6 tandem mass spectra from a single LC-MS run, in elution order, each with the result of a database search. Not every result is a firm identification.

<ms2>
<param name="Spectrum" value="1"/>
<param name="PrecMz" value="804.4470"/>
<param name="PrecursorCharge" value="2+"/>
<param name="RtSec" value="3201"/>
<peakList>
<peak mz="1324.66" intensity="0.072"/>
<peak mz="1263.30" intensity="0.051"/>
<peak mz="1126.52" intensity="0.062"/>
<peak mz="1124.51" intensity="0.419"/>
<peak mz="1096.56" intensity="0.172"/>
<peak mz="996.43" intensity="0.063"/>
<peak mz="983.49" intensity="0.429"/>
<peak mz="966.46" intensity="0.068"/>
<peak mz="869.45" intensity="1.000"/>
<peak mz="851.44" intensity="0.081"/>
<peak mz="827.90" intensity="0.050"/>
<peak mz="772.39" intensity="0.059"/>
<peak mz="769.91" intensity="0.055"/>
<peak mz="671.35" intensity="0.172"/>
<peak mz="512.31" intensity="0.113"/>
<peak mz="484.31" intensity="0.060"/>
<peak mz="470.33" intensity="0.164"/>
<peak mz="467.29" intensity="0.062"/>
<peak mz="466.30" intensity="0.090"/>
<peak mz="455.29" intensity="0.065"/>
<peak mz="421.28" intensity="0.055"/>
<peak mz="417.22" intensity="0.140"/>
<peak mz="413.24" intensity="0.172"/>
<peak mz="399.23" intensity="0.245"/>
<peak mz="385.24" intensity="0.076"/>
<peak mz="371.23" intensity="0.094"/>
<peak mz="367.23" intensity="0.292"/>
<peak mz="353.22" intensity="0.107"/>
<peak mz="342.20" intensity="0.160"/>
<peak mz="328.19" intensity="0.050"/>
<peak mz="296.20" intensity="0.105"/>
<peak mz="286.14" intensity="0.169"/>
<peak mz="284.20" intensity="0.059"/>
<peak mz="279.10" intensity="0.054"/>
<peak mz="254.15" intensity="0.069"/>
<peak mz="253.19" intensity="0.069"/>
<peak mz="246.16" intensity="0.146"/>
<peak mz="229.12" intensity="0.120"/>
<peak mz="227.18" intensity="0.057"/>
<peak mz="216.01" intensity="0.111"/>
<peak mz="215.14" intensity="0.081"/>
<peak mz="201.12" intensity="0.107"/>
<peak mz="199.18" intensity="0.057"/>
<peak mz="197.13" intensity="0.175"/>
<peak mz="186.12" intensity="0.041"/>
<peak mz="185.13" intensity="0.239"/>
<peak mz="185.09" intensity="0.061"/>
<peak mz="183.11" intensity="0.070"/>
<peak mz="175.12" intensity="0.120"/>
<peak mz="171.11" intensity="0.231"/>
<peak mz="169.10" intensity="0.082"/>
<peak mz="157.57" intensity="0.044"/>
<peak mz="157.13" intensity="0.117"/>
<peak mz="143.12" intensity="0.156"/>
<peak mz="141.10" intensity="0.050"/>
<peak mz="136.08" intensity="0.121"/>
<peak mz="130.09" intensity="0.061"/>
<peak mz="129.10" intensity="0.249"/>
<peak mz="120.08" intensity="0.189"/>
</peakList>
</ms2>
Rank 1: LAVDLLNPTPQAEAR
Confidence in the match: fairly confident, 90%
Peak identities: 175.12 [y1], 246.16 [y2], 671.35 [y6], 772.39 [y7], 869.45 [y8], 983.49 [y9], 1096.56 [y10], 185.13 [b2], 284.20 [b3], 399.23 [b4], 512.31 [b5], 851.44 [y8-H2O], 966.46 [y9-NH3], 157.13 [a2], 371.23 [a4], 484.31 [a5], 286.14 [AVD internal], 342.20 [DLL internal]

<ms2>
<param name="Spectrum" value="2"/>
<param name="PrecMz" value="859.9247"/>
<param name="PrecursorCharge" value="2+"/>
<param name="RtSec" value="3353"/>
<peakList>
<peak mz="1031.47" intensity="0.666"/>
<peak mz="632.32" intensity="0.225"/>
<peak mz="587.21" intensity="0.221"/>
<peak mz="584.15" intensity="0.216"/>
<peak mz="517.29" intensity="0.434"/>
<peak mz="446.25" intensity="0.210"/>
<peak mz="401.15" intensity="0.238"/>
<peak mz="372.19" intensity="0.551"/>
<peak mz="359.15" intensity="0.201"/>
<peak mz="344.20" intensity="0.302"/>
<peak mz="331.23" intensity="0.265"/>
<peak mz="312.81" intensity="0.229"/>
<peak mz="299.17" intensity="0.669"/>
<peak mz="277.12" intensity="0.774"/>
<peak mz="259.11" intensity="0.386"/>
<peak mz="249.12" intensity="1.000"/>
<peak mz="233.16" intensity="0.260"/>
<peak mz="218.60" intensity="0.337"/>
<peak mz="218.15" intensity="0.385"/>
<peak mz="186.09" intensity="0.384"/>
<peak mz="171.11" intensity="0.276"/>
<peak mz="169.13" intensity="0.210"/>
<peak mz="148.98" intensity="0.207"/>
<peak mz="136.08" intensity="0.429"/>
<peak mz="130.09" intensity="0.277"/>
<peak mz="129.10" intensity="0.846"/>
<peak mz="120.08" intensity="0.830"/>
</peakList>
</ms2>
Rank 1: EFLGQIGGPGMDADIAK
Confidence in the match: fairly confident, 90%
Peak identities: 218.15 [y2], 331.23 [y3], 517.29 [y5], 632.32 [y6], 1031.47 [y11], 277.12 [b2], 129.10 [y1-H2O], 130.09 [y1-NH3], 259.11 [b2-H2O], 372.19 [b3-H2O], 249.12 [a2], 171.11 [LG internal], 186.09 [GQ internal], 299.17 [LGQ internal], 401.15 [PGMD internal], 587.21 [PGMDAD internal], 120.08 [imm(F)]

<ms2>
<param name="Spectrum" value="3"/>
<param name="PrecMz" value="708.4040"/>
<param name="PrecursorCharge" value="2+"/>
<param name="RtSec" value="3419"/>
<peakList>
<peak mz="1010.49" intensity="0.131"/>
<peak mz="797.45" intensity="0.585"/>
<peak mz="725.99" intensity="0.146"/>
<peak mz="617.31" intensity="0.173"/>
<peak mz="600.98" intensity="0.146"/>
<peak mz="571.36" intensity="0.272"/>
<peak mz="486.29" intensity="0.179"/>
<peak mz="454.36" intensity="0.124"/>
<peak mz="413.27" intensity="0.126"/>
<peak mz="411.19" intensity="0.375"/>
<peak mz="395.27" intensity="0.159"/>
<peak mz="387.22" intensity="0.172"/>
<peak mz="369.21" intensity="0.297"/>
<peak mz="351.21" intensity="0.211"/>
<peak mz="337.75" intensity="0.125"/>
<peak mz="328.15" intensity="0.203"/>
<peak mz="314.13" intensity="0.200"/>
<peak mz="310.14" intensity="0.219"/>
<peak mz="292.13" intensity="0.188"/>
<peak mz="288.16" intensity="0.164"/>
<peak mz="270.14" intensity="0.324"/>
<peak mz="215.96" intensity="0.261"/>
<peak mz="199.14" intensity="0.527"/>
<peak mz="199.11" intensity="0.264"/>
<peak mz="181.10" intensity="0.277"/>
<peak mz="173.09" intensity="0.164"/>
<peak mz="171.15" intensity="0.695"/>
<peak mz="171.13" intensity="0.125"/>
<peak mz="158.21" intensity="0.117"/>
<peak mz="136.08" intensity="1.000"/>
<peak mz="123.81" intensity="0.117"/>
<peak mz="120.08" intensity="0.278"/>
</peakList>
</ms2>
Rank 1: VVSTVVTLPTETAV
Confidence in the match: fairly confident, 85%
Peak identities: 617.31 [y6], 199.14 [b2], 387.22 [b4], 486.29 [b5], 369.21 [b4-H2O], 171.15 [a2], 270.14 [VST-H2O internal], 288.16 [VST internal], 310.14 [PTE-H2O internal], 328.15 [PTE internal]

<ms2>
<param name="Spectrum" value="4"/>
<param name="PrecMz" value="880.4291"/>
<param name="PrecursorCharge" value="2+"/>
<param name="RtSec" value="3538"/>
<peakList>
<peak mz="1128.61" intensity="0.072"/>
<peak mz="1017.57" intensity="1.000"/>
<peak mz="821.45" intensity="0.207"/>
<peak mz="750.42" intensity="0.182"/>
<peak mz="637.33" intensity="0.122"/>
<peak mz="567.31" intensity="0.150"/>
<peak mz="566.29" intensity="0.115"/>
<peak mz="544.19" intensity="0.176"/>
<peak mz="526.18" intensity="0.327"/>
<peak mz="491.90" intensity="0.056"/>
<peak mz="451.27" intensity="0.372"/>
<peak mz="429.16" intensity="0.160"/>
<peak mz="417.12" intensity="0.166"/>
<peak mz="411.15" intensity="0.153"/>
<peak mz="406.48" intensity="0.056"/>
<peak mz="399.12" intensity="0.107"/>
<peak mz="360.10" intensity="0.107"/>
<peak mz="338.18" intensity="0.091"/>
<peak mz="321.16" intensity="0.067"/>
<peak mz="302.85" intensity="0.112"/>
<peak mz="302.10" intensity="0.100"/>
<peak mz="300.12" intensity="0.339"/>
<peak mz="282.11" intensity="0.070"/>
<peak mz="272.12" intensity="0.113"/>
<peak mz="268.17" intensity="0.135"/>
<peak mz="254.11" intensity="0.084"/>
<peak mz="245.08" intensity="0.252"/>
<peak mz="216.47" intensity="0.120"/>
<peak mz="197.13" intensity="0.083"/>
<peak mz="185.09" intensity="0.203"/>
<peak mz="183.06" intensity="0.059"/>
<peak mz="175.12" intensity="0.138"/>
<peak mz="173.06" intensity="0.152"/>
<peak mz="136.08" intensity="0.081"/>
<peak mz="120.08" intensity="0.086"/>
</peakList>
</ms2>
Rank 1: (+27.99)-VGDEDAQPVALADIYR
Confidence in the match: fairly confident, 85%
Peak identities: 175.12 [y1], 338.18 [y2], 451.27 [y3], 566.29 [y4], 637.33 [y5], 750.42 [y6], 821.45 [y7], 1017.57 [y9], 185.09 [b2], 300.12 [b3], 429.16 [b4], 544.19 [b5], 321.16 [y2-NH3], 1128.61 [y10-NH3], 282.11 [b3-H2O], 411.15 [b4-H2O], 526.18 [b5-H2O], 272.12 [a3], 173.06 [GD internal], 197.13 [PV internal], 245.08 [DE internal], 268.17 [PVA internal], 302.10 [GDE internal], 360.10 [DED internal], 417.12 [GDED internal], 136.08 [imm(Y)]

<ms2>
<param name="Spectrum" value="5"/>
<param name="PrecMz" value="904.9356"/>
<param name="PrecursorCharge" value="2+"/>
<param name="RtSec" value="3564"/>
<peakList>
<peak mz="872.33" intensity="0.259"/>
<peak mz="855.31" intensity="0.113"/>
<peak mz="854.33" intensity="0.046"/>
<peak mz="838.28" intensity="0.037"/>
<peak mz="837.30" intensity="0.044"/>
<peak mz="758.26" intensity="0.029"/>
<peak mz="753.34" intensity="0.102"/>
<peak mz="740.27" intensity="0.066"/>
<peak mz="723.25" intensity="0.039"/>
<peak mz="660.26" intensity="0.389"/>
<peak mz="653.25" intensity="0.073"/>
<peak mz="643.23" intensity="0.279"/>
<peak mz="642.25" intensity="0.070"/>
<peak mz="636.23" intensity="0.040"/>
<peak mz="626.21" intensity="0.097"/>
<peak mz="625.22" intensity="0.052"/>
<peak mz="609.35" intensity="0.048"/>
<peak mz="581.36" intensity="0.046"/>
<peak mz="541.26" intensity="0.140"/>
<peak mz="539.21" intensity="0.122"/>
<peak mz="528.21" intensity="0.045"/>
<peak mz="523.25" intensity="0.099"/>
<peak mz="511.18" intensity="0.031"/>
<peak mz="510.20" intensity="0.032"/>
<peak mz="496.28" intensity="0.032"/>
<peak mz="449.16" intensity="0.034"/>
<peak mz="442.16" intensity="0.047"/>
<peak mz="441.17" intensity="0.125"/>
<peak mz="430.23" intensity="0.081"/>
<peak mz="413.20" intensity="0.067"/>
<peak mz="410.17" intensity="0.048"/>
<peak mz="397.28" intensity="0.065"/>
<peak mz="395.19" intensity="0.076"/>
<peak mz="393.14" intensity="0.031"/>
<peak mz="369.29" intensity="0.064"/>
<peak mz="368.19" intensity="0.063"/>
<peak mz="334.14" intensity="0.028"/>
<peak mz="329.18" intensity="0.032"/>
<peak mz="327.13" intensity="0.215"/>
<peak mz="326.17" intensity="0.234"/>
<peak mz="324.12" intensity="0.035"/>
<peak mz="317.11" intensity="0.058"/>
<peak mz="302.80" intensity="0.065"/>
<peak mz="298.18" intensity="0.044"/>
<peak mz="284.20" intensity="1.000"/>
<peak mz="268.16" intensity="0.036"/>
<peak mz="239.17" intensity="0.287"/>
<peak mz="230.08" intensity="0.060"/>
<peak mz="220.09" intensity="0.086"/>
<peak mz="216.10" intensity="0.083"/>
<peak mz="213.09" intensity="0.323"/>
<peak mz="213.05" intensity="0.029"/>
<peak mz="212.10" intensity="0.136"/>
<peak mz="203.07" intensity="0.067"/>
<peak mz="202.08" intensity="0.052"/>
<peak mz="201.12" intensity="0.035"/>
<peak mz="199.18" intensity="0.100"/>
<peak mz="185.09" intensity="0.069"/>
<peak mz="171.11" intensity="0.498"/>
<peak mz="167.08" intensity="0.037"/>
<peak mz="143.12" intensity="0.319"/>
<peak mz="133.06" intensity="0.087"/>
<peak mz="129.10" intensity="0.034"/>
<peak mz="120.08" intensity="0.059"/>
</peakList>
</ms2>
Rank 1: GLLIPDLSQPDPNDNSN
Confidence in the match: confident, 99%
Peak identities: 133.06 [y1], 220.09 [y2], 334.14 [y3], 449.16 [y4], 660.26 [y6], 872.33 [y8], 171.11 [b2], 284.20 [b3], 397.28 [b4], 609.35 [b6], 202.08 [y2-H2O], 203.07 [y2-NH3], 317.11 [y3-NH3], 642.25 [y6-H2O], 643.23 [y6-NH3], 758.26 [y7-NH3], 854.33 [y8-H2O], 855.31 [y8-NH3], 143.12 [a2], 369.29 [a4], 185.09 [PD-CO internal], 201.12 [LS internal], 212.10 [PN internal], 213.09 [PD internal], 216.10 [SQ internal], 230.08 [ND internal], 326.17 [IPD internal], 327.13 [DPN internal], 329.18 [LSQ internal], 413.20 [PDLS internal], 441.17 [PNDN internal], 442.16 [DPND internal], 528.21 [PNDNS internal], 539.21 [PDPND internal], 541.26 [PDLSQ internal], 653.25 [PDPNDN internal]

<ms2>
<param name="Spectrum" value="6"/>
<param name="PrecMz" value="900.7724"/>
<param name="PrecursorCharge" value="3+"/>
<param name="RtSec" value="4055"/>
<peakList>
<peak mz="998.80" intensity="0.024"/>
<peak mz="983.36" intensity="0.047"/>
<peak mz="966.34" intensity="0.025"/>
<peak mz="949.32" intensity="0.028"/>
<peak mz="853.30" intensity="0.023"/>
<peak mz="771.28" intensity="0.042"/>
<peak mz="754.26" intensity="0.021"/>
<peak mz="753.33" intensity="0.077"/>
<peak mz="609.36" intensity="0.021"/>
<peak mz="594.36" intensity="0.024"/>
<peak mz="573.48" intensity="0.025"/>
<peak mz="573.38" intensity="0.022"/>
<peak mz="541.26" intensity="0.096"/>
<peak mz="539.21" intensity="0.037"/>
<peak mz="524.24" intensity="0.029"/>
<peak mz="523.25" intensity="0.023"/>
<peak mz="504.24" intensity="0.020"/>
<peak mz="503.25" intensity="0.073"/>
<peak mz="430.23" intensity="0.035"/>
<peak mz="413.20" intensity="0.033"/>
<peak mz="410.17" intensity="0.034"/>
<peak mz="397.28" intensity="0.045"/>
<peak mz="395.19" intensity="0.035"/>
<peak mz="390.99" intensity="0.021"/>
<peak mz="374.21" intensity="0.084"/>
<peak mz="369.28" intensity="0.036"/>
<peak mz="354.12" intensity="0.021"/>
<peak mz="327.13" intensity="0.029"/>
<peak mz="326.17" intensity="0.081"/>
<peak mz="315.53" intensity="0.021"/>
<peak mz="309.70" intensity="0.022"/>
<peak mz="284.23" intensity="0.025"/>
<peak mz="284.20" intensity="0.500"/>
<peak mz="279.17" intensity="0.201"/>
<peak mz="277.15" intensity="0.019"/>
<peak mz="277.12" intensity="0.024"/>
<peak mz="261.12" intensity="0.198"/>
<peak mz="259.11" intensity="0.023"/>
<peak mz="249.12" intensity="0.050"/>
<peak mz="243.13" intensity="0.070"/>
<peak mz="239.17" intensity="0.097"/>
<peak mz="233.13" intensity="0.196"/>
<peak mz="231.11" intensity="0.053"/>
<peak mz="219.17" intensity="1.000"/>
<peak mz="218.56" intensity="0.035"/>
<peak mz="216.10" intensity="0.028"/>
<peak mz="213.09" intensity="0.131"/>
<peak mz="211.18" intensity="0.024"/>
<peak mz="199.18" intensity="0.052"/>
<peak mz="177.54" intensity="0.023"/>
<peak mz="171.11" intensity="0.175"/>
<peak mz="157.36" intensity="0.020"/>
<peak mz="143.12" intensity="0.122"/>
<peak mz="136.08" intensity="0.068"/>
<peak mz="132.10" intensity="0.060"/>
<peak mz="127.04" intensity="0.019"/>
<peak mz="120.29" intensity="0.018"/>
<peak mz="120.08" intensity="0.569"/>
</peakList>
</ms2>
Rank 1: GLLIPDLSQPDPNDNSNEPYLEFL
Confidence in the match: leaning, 80%
Peak identities: 132.10 [y1], 279.17 [y2], 171.11 [b2], 284.20 [b3], 397.28 [b4], 609.36 [b6], 143.12 [a2], 369.28 [a4], 326.17 [IPD internal], 327.13 [DPN internal], 374.21 [PYL internal], 413.20 [PDLS internal], 503.25 [EPYL internal], 539.21 [PDPND internal], 541.26 [PDLSQ internal], 120.08 [imm(F)], 136.08 [imm(Y)]

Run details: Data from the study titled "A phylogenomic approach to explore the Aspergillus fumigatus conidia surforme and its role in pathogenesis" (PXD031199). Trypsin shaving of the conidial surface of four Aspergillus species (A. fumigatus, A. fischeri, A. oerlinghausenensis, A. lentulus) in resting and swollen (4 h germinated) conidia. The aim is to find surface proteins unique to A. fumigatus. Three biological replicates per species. Recorded for this sample: material: conidial surface peptides (trypsin shaving); medium: potato dextrose agar. Proteins were subjected to digestion with trypsin. Spectra were acquired on Q Exactive HF.